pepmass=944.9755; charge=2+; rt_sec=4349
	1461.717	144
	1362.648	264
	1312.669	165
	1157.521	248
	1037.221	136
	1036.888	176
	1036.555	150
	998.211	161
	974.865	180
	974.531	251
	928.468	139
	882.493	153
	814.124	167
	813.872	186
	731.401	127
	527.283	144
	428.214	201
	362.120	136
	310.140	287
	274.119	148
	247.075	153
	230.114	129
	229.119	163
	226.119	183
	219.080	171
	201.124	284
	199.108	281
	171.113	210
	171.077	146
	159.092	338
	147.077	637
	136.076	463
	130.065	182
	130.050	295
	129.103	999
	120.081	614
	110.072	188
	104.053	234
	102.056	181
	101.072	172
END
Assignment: TPTQVMNRPSSISWDGL [90%]
PTMs: none | Calculated monoisotopic mass: 1887.9149 Da | Mass error: +11.4 ppm | Matched intensity: 24% | Backbone bonds with an ion: 5 of 16 | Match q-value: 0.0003 | Observed mass: 1887.936 Da
Identified fragments: 1362.648 [y12], 1461.717 [y13], 199.108 [b2], 428.214 [b4], 527.283 [b5], 928.468 [b8], 1312.669 [b12], 171.113 [a2], 101.072 [imm(Q)], 104.053 [imm(M)], 159.092 [imm(W)]

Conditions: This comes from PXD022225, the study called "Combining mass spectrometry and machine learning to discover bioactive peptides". The sample is from Mus musculus. These peptides were analyzed without prior protease digestion. Fragmented using HCD.